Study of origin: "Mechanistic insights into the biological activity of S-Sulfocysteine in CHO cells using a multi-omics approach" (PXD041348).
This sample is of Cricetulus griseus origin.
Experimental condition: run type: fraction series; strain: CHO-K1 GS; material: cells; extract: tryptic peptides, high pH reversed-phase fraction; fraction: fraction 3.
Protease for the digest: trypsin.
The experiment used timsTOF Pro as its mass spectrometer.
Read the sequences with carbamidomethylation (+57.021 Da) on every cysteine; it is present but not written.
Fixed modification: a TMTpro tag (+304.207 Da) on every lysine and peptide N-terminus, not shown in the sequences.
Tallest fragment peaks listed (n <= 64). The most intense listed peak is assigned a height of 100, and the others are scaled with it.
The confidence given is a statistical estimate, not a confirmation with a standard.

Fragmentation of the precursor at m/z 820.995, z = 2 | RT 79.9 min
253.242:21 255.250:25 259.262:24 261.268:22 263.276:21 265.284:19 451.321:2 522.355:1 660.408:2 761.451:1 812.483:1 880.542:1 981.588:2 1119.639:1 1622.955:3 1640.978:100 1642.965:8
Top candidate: NIQTGTSLAK, probability 0.90
Modifications: only the fixed ones
Formula: C59[13C]14H127N15[15N]4O22
Calculated monoisotopic mass: 1639.9754 Da
Intensity explained: 44%
Bonds covered: 4 of 9
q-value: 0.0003
Measured neutral mass: 1639.975 Da
Order taken from the database: N1-Q3, G5-L8
Annotation: 451.32 is y1, 522.36 is y2, 660.41 is b3, 761.45 is b4, 812.48 is precursor-NH3^2, 880.54 is y6, 981.59 is y7, 1119.64 is b8, 1640.98 is precursor